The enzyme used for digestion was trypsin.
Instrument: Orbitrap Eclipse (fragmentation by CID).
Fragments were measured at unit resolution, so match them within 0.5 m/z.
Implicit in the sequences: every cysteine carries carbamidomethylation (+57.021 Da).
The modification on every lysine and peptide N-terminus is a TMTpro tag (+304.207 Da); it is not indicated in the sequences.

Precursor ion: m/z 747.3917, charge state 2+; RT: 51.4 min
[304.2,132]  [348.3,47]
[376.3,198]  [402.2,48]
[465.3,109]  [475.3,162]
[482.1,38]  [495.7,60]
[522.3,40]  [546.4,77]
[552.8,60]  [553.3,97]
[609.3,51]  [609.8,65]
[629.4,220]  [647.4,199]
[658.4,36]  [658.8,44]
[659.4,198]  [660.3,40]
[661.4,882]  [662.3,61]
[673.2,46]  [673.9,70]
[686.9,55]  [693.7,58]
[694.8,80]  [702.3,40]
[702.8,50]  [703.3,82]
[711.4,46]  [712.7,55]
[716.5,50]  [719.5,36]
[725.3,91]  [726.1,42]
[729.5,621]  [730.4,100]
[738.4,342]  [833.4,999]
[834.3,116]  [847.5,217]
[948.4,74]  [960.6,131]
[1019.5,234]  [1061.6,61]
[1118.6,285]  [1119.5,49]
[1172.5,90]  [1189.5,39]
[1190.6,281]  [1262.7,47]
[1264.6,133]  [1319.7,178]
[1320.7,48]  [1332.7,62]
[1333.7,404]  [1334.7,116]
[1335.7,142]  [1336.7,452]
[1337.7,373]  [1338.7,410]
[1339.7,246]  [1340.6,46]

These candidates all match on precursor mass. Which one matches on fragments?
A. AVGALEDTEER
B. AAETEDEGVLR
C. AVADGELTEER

C, peptide AVADGELTEER.

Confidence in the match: 99%
Ion assignments: 304.2 is y2 | 348.3 is a1 | 376.3 is b1 | 475.3 is b2 | 546.4 is b3 | 629.4 is y5-18 | 647.4 is y5 | 661.4 is b4 | 662.3 is b4 isotope | 738.4 is precursor-18^2+ | 833.4 is y7 | 834.3 is y7 isotope | 847.5 is b6 | 948.4 is y8 | 960.6 is b7 | 1019.5 is y9 | 1061.6 is b8 | 1118.6 is y10 | 1119.5 is y10 isotope | 1172.5 is b9-18 | 1190.6 is b9 | 1319.7 is b10 | 1320.7 is b10 isotope